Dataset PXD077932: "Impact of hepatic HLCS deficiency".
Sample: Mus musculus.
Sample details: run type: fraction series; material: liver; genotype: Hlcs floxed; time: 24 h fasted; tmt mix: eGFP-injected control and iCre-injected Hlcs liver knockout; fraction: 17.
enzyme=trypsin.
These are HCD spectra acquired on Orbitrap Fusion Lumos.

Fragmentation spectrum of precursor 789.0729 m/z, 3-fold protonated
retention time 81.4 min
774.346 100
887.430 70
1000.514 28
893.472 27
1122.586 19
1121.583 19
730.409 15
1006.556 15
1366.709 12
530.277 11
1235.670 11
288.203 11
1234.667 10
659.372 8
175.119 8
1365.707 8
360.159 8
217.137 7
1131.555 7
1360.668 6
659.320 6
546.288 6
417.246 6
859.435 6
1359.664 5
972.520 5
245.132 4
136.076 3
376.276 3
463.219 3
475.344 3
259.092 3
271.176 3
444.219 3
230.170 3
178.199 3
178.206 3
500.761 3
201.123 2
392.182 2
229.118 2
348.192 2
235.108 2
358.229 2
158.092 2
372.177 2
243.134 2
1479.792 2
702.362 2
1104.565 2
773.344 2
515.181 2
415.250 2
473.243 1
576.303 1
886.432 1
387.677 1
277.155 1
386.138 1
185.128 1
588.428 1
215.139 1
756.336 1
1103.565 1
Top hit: (+229.16)-GAGDEDLIMLDIYAIEELR
Estimated confidence: 90%
Other possibilities: none
Chemical formula: C101[13C]4H170N23[15N]O35S
Bonds covered: 17 of 18
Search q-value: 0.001
Protein match: Alanine--tRNA ligase, cytoplasmic (Aars1, Q8BGQ7)
Organism: Mus musculus
Order not shown by the fragments: G1-A2
Ion assignments: 136.08 -> imm(Y), 158.09 -> y1-NH3, 175.12 -> y1, 185.13 -> internal AI, 201.12 -> internal DL-CO, 215.14 -> internal IE-CO, 217.14 -> internal IM-CO, 229.12 -> internal DL, 230.17 -> whole tag, 235.11 -> internal YA, 243.13 -> internal IE, 245.13 -> internal IM, 259.09 -> internal EE, 271.18 -> y2-NH3, 277.16 -> internal IY, 288.20 -> y2, 348.19 -> internal IYA, 358.23 -> b2, 360.16 -> internal MLD, 372.18 -> internal IEE, 392.18 -> internal DIY, 415.25 -> b3, 417.25 -> y3, 463.22 -> internal DIYA, 473.24 -> internal DLIM, 530.28 -> b4, 546.29 -> y4, 659.32 -> b5, 659.37 -> y5, 730.41 -> y6, 756.34 -> b6-H2O, 774.35 -> b6, 859.44 -> a7, 887.43 -> b7, 893.47 -> y7, 972.52 -> a8, 1000.51 -> b8, 1006.56 -> y8, 1103.57 -> y9-H2O, 1104.57 -> y9-NH3, 1121.58 -> y9, 1122.59 -> y9 M+1, 1131.56 -> b9, 1234.67 -> y10, 1235.67 -> y10 M+1, 1359.66 -> b11, 1360.67 -> b11 M+1, 1365.71 -> y11, 1366.71 -> y11 M+1